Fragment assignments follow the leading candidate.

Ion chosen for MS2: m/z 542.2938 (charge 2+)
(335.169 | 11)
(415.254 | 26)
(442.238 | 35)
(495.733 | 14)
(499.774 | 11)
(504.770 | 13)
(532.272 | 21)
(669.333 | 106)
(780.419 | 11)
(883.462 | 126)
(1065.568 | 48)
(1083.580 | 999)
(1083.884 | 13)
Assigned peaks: y4 (532.272), y5 (669.333), y5(2+) (335.169), y6 (883.462), y6(2+) (442.238), b3 (415.254), b6 (780.419), prec (1083.580)
Possible identities:
- SIK(+86.04)HEVER (probable, 90%)
Modified residues: hydroxyisobutyrylation on K3 | Elemental formula: C46H78N14O16 | Calculated monoisotopic mass: 1082.5720 Da | Precursor mass error: +0.9 ppm | Intensity explained: 93% | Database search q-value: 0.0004 | Protein match: Mitochondrial disaggregase (Clpb, Q60649) | Taxon: Mus musculus | Precursor neutral mass: 1082.573 Da | Stretches of unproven order: S1-I2, E5-V6, E7-R8

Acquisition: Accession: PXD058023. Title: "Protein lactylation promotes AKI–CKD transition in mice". Biological source: Mus musculus. Experimental condition: material: kidney. Digested with trypsin. Instrument for these spectra: timsTOF Pro. Multiply charged fragments may be listed at their singly charged m/z, since the data were charge-deconvoluted.